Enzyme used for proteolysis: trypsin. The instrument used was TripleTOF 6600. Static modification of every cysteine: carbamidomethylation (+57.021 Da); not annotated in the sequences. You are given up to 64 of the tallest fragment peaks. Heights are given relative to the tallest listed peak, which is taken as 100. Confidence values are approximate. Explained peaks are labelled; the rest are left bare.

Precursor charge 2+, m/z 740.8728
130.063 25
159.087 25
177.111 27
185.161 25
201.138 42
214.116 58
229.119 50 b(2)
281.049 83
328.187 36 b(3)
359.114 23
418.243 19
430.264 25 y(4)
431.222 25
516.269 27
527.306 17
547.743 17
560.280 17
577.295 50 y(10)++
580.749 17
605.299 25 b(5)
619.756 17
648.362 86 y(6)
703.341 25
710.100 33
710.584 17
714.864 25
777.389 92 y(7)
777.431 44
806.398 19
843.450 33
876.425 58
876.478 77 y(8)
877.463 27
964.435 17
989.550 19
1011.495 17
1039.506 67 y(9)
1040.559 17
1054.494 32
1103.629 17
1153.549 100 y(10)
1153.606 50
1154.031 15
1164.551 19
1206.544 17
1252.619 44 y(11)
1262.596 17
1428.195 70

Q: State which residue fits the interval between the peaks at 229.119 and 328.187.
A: Measured gap 99.068 versus residue mass 99.068: a match to valine (V).

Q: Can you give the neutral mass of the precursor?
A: First m/z − 1.00728, then × 2: 1479.731 Da.

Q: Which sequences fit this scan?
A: EVVNYVESMAIAR (almost certain)

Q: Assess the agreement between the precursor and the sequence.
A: The calculated m/z comes out at 740.8769, for an error of -5.5 ppm.

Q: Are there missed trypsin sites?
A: Missed cleavages: none.

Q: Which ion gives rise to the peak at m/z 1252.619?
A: The m/z 1252.619 peak is y(11), meaning the last 11 residues (VNYVESMAIAR), charge 1+.